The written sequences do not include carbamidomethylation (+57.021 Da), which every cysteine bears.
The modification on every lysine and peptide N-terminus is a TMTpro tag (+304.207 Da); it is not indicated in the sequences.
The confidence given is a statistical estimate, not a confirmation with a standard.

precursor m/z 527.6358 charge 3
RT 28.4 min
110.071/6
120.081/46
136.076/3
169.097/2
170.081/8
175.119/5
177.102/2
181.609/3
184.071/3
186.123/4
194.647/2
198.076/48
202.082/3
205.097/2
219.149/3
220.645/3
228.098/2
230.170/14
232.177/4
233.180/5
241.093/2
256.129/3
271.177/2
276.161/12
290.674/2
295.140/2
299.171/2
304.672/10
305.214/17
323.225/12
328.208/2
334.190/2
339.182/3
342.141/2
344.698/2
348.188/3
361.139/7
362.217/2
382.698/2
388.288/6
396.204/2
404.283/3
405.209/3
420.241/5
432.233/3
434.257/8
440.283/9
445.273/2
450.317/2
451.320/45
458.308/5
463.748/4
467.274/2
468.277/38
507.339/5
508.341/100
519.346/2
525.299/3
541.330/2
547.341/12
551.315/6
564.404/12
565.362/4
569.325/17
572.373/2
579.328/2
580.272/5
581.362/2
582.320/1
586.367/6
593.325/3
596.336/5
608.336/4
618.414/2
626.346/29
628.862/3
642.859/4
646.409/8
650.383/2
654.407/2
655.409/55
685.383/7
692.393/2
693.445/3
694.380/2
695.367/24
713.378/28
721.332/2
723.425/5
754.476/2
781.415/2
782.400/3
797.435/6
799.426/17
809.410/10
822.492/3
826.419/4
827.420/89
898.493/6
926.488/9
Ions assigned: y(1) +K at 451.320, y(2) +G at 508.341, y(3) +F at 655.409, y(3)++ at 328.208, y(4) +V at 754.476, b(1) +Y at 468.277, b(2) +T at 569.325, b(3) +G at 626.346, b(4) +S at 713.378, b(5) +N at 827.420, b(6) +V at 926.488, b(2)-H2O at 551.315, b(3)-H2O at 608.336, b(4)-H2O at 695.367, b(5)-H2O at 809.410, a(1) at 440.283, a(2) at 541.330, a(4) at 685.383, a(5) at 799.426, a(6) at 898.493, int. FG-CO at 177.102, int. SN-H2O at 184.071, int. SN at 202.082, int. FG at 205.097, immonium F at 120.081, immonium Y at 136.076, cleaved tag at 305.214
Interpretation: YTGSNVFGK
P(correct): 99%
Modifications: only the fixed ones; Elemental formula: C60[13C]14H115N13[15N]4O20; Monoisotopic mass: 1579.8855 Da; Precursor error: +0.0 ppm; Explained intensity: 63%; Cleavages seen: 8 of 8; Source protein: Inactive ubiquitin thioesterase OTULINL (OTULINL, Q9NUU6); Taxon: Homo sapiens; Precursor neutral mass: 1579.886 Da

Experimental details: Source organism: Homo sapiens. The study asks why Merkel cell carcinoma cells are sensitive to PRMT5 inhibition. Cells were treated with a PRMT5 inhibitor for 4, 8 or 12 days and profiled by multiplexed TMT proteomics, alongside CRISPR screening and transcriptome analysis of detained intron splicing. Sample conditions: material: Merkel cell carcinoma cells. The proteins had been digested by trypsin. Instrument = Orbitrap Eclipse; fragmentation = HCD.